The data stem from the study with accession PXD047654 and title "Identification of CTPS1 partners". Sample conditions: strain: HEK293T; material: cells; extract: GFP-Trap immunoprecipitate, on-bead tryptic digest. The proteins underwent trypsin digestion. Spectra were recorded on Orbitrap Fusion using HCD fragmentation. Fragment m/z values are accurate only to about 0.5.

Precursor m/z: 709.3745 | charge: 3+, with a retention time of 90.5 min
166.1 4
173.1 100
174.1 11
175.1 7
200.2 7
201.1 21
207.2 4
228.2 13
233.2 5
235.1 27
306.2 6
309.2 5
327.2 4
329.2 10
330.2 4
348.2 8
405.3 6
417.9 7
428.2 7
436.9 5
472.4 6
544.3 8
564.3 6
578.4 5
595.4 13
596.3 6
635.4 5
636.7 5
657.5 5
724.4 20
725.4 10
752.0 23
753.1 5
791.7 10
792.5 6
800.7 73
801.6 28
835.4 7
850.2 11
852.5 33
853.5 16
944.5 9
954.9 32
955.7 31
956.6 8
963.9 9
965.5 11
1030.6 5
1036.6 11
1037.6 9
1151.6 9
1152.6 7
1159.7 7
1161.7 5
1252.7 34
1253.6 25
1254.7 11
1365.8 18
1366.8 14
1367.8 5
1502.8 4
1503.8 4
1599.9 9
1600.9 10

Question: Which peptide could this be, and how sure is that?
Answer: TVQVVPHITDAIQEW(kyn)VMR - fairly high, 90%

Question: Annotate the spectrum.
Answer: 173.1 -> a2; 201.1 -> b2; 306.2 -> y2; 329.2 -> b3; 405.3 -> y3; 428.2 -> b4; 578.4 -> y4-NH3; 595.4 -> y4; 596.3 -> y4 M+1; 724.4 -> y5; 725.4 -> y5 M+1; 752.0 -> y12^2; 791.7 -> y13-H2O^2; 800.7 -> y13^2; 835.4 -> y6-NH3; 850.2 -> y14^2; 852.5 -> y6; 853.5 -> y6 M+1; 963.9 -> y16^2; 965.5 -> y7; 1036.6 -> y8; 1037.6 -> y8 M+1; 1151.6 -> y9; 1152.6 -> y9 M+1; 1161.7 -> b11; 1252.7 -> y10; 1253.6 -> y10 M+1; 1365.8 -> y11; 1366.8 -> y11 M+1; 1502.8 -> y12; 1599.9 -> y13; 1600.9 -> y13 M+1

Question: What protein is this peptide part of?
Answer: CTP synthase 1 (CTPS1, P17812), residues 110 to 127.

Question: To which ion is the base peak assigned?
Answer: For m/z 173.1, the assignment is a2: the first 2 residues (TV), charge 1+, minus CO.

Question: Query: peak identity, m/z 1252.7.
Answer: Ion y10 is the peak at m/z 1252.7: the last 10 residues (TDAIQEWVMR), charge 1+.